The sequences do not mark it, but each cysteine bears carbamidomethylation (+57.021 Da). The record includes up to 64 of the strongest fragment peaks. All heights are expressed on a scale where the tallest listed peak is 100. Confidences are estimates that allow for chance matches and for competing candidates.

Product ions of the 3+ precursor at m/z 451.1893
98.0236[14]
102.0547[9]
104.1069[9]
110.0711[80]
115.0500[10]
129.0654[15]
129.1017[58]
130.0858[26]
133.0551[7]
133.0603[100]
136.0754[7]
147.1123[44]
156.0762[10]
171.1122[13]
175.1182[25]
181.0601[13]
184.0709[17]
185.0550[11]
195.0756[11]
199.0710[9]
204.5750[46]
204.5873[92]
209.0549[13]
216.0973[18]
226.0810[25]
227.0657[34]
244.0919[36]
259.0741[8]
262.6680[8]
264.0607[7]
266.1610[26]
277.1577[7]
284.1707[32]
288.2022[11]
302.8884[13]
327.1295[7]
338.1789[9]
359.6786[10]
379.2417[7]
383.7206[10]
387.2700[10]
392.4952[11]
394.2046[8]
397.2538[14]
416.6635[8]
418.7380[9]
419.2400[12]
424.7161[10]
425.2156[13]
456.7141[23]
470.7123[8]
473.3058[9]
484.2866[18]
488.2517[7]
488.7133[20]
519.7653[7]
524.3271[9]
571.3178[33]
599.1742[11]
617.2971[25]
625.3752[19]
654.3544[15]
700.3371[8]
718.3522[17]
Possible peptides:
1. DQNEM[Oxidation]M[Oxidation]SSLHK	0.99
PTMs: oxidation on M5 and oxidation on M6; Formula: C52H86N16O22S2; Theoretical neutral mass: 1350.5544 Da; Precursor mass error: -6.2 ppm; Bond coverage: 7 of 10; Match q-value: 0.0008; Species: Mus musculus; Order taken from the database: D1-Q2, N3-M5
Peak labels:
mz,ion
102.05,immonium E
110.07,immonium H
129.10,y(1)-H2O
130.09,y(1)-NH3
147.11,y(1)
216.10,a(2)
226.08,b(2)-H2O
227.07,b(2)-NH3
244.09,b(2)
266.16,y(2)-H2O
277.16,y(5)-H2O 2+
284.17,y(2)
338.18,int. SLH
359.68,y(6) 2+
379.24,y(3)-H2O
397.25,y(3)
425.22,int. SSLH
484.29,y(4)
488.71,y(8)-H2O 2+
571.32,y(5)
654.35,y(6)-CH4SO
700.34,y(6)-H2O
718.35,y(6)

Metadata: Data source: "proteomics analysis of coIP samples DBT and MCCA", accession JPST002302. The sample was obtained from Mus musculus. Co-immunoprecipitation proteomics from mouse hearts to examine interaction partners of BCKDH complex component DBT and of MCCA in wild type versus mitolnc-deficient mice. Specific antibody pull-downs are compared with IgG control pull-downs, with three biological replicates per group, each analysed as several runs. Sample conditions: genotype: wild type; treatment: anti-MCCA antibody pull-down. The digestion used trypsin. Instrument and fragmentation method: Q Exactive, HCD.